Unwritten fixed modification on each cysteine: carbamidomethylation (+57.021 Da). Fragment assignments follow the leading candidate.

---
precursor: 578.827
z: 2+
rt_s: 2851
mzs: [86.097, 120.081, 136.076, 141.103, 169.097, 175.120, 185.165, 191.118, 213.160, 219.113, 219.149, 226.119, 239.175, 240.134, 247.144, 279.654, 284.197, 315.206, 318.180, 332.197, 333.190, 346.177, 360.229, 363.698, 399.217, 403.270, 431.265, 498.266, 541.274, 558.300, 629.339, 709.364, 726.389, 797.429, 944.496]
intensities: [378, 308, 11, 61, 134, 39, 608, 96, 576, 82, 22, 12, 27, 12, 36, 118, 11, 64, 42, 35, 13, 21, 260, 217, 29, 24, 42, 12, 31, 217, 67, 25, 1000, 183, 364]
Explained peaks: y7 726.389, a2 185.165, b2 213.160, imm. L/I 86.097, y9 944.496, imm. F 120.081, b3 360.229, y7²⁺ 363.698, y5 558.300, y8 797.429, AP internal 169.097, y5²⁺ 279.654, FA-CO internal 191.118, FA internal 219.113, y6 629.339, AP-CO internal 141.103, VFA internal 318.180, b4 431.265, y1 175.120, VF internal 247.144, y5-NH3 541.274, y8²⁺ 399.217, y7-NH3 709.364, a4 403.270, VF-CO internal 219.149, y3 333.190, PQ internal 226.119, APA internal 240.134
Suggested sequence: LVFAPAPQGTR (0.99)
Modifications: none | Molecular formula: C53H85N15O14 | Bonds covered: 7 of 10 | Source protein: Sulfotransferase (Pden_2009, A1B3K7) | Precursor neutral mass: 1155.639 Da | Residues whose order the peaks leave open: L1-V2, P7-Q8, G9-T10

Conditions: The sample is from Paracoccus denitrificans PD1222. Recorded for this sample: strain: PD1222; material: cells; time: mid-exponential phase; extract: SDS lysate, tryptic peptides (SP3). The enzyme used for digestion was trypsin. These spectra were measured on Q Exactive.